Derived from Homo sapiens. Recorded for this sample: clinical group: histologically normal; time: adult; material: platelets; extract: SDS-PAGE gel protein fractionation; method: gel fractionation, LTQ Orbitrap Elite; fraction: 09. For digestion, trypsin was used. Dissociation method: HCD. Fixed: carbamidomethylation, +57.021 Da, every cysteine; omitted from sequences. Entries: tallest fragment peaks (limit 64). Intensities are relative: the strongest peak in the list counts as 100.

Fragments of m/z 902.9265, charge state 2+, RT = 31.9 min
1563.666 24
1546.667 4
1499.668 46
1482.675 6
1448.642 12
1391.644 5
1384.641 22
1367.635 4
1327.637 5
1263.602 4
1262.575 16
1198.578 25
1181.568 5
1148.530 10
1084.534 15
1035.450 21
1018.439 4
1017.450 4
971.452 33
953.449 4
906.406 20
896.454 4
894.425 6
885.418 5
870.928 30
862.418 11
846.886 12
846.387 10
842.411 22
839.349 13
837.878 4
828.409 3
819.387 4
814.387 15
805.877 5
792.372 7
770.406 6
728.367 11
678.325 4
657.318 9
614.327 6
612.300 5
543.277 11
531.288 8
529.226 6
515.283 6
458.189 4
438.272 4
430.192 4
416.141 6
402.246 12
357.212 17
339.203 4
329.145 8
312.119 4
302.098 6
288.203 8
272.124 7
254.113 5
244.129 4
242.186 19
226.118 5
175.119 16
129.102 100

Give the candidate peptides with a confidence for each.
LKDGENLENNM[+15.9949]ENLR
Match confidence: firm, 99%
Competing matches: -

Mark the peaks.
175.12 is y1 | 242.19 is b2 | 244.13 is KD internal | 288.20 is y2 | 302.10 is DGE internal | 339.20 is b3-H2O | 357.21 is b3 | 402.25 is y3 | 416.14 is DGEN internal | 430.19 is KDGE internal | 515.28 is a5 | 531.29 is y4 | 543.28 is b5 | 614.33 is y5-CH4SO | 657.32 is b6 | 678.33 is y5 | 728.37 is y6-CH4SO | 770.41 is b7 | 792.37 is y6 | 814.39 is y14-CH4SO++ | 837.88 is y14-NH3++ | 842.41 is y7-CH4SO | 846.39 is y14++ | 846.89 is y14++ isotope | 870.93 is parent-CH4SO++ | 906.41 is y7 | 971.45 is y8-CH4SO | 1017.45 is y8-H2O | 1035.45 is y8 | 1084.53 is y9-CH4SO | 1148.53 is y9 | 1198.58 is y10-CH4SO | 1262.58 is y10 | 1384.64 is y12-CH4SO | 1448.64 is y12 | 1499.67 is y13-CH4SO | 1563.67 is y13